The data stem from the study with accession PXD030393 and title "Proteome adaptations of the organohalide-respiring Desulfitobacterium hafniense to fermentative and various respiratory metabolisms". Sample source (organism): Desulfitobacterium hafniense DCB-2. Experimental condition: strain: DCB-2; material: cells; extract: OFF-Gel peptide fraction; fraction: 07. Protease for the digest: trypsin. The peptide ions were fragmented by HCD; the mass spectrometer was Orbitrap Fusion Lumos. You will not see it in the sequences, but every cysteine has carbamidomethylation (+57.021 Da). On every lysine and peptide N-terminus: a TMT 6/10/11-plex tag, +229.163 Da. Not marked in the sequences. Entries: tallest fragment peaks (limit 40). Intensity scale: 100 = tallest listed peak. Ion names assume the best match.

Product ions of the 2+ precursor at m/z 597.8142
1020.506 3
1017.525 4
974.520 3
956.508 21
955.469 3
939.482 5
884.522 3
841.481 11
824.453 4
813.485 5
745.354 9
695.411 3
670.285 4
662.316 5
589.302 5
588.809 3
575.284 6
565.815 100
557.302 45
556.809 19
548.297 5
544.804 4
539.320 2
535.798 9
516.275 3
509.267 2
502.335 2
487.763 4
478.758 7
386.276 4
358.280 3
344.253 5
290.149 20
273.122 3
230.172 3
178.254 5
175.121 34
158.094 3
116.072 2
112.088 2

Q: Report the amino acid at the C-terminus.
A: Arginine, R.

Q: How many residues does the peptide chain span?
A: Its length is 8 residues.

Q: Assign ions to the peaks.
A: y_1 at 175.121, y_2 at 290.149, y_5 at 575.284, y_6 at 662.316, b_1 at 386.276, b_7 at 1020.506, y_1-NH3 at 158.094, y_2-NH3 at 273.122, y_7-CH4SO at 745.354, b_6-CH4SO at 841.481, b_7-CH4SO at 956.508, a_1 at 358.280, p-CH4SO^2 at 565.815, p-H2O^2 at 588.809, p-NH3^2 at 589.302, Imm-R-NH3 at 112.088, cleaved tag at 230.172

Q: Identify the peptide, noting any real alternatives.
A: RM(ox)SVGEDR
Probability: 99%

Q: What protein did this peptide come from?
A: Tyrosine--tRNA ligase (tyrS, B8G0N6), residues 207 to 214.

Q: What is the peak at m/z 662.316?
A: m/z 662.316 is assigned as y_6, that is, the last 6 residues (SVGEDR), charge 1+.

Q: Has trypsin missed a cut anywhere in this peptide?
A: n = 1; after R1.